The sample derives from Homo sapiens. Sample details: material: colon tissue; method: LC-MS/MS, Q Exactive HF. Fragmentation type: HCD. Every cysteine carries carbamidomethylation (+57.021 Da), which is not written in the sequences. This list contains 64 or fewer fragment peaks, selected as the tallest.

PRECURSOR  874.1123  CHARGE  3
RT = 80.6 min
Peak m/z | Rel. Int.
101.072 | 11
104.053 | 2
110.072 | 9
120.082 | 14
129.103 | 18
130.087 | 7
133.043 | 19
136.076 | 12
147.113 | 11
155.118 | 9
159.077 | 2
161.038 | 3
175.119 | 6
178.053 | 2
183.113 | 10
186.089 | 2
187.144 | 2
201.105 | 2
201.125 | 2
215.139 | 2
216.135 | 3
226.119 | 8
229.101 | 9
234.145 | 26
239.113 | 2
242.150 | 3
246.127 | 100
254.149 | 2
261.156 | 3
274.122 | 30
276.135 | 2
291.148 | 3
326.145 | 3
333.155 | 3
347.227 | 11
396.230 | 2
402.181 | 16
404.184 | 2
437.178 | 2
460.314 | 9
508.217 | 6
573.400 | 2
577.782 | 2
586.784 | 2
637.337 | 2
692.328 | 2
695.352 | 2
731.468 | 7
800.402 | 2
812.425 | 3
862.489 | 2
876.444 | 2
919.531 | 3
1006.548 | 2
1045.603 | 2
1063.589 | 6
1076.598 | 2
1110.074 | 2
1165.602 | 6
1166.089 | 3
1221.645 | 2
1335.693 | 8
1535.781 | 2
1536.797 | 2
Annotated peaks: a2 (246.127) | b2 (274.122) | y2 (234.145) | a1 (133.043) | y1-H2O (129.103) | b3 (402.181) | immonium F (120.082) | immonium Q (101.072) | y1 (147.113) | y3 (347.227) | internal SL-H2O (183.113) | immonium H (110.072) | y4 (460.314) | y15 (1335.693) | y7 (731.468) | y1-NH3 (130.087) | y11 (1063.589) | y24-NH3²⁺ (1165.602) | y9 (919.531) | internal THS (326.145) | internal QGF (333.155) | y2-H2O (216.135) | internal LQ (242.150) | immonium M (104.053) | internal LT (215.139) | internal FQ (276.135) | internal TH (239.113) | y23²⁺ (1110.074) | internal LT-CO (187.144) | y10 (1006.548) | internal QG (186.089) | internal SL (201.125) | b10-H2O²⁺ (577.782) | b10²⁺ (586.784) | y5 (573.400) | internal GT (159.077) | y13 (1221.645)
Sequence: CLQGFQLTHSLGGGTGSGMGTLLLSK
P(correct): 0.50
Other candidates: CLQGFQLTHSLGGGTGSGMGTLLISK (0.50)
Neutral mass: 2619.315 Da